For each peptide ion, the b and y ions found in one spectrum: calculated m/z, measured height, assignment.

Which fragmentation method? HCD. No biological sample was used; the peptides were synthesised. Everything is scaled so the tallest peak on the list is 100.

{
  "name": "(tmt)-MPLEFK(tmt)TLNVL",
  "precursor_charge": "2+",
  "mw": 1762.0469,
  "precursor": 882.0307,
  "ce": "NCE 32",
  "m_z": [231.170,361.211,458.263,571.348,602.862,653.386,700.390,701.929,709.928,766.949,816.483,847.459,916.603,1063.671,1192.714,1305.764,1402.851],
  "y": [4.0,100.0,3.0,5.0,11.0,11.0,10.0,8.0,22.0,48.0,39.0,3.0,4.0,6.0,4.0,2.0,20.0],
  "label": ["y2","b1","b2","b3","b6++","b7++","b4","y10++","b8++","b9++","b10++","b5","y6","y7","y8","b7","y10"]
}

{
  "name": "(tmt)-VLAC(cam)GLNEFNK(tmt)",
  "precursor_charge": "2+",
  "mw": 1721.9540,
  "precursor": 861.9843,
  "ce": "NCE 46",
  "m_z": [329.239,376.276,442.323,490.319,513.360,637.387,673.390,730.412,766.430,843.496,880.473,957.539,1086.582],
  "y": [100.0,20.0,57.0,14.0,27.0,9.0,14.0,18.0,3.0,5.0,2.0,4.0,2.0],
  "label": ["b1","y1","b2","y2","b3","y3","b4","b5","y4","b6","y5","b7","b8"]
}

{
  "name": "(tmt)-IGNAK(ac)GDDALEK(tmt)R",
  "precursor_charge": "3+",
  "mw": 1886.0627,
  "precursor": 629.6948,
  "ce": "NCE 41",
  "m_z": [175.119,266.692,331.213,343.254,387.755,400.276,423.274,480.787,514.319,532.377,585.356,651.864,661.419,755.461,772.915,774.503,845.541,856.983,927.510,960.568,1042.537,1132.616],
  "y": [79.0,34.0,5.0,34.0,6.0,27.0,100.0,54.0,35.0,11.0,29.0,7.0,12.0,22.0,23.0,6.0,24.0,11.0,22.0,11.0,25.0,16.0],
  "label": ["y1","y2++","y3++","b1","y4++","b2","y5++","y6++","b3","y2","b4","y9++","y3","b5","y12++","y4","y5","b12++","b7","y6","b8","y8"]
}